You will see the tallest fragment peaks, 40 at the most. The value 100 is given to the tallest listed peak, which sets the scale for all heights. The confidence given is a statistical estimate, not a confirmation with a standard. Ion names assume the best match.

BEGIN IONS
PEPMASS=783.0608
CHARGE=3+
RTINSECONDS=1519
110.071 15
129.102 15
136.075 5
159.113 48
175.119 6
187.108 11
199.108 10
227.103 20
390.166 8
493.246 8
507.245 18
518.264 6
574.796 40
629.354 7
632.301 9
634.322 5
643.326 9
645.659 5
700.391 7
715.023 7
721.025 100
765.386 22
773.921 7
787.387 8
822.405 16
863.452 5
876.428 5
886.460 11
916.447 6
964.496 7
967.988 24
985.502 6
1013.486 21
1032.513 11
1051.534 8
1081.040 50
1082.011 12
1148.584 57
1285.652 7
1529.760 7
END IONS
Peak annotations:
  110.071 H immonium
  136.075 Y immonium
  159.113 a2
  175.119 y1
  187.108 b2
  199.108 PE-CO internal
  227.103 PE internal
  390.166 PEY internal
  518.264 PEYK internal
  574.796 y10++
  629.354 y5
  632.301 PEYKN internal
  634.322 y11-H2O++
  643.326 y11++
  700.391 y6
  721.025 y18+++
  765.386 y13++
  822.405 y14++
  863.452 y7
  886.460 y15++
  964.496 y8
  967.988 y16++
  1032.513 y17++
  1051.534 y9
  1081.040 y18++
  1148.584 y10
  1285.652 y11
  1529.760 y13
Likeliest peptide: SVPEYKNPFHPSTYAHFVAR 0.99
Mods: none
Calculated mass: 2346.1546 Da
Matched intensity: 82%
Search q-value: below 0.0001
Source protein: ErfK/YbiS/YcfS/YnhG family protein (Amuc_0820, B2UQB8)
Protein positions: 39-58
Stretches of unproven order: S1-V2, P8-F9, H16-A19

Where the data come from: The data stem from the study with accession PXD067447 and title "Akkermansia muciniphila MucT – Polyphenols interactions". Organism: Akkermansia muciniphila ATCC BAA-835. Sample details: strain: MucT (ATCC BAA-835); material: cells; medium: basal medium; treatment: vehicle control; time: 21 h. The proteins underwent trypsin digestion. The spectra come from Orbitrap Exploris 480, and fragmentation was by HCD.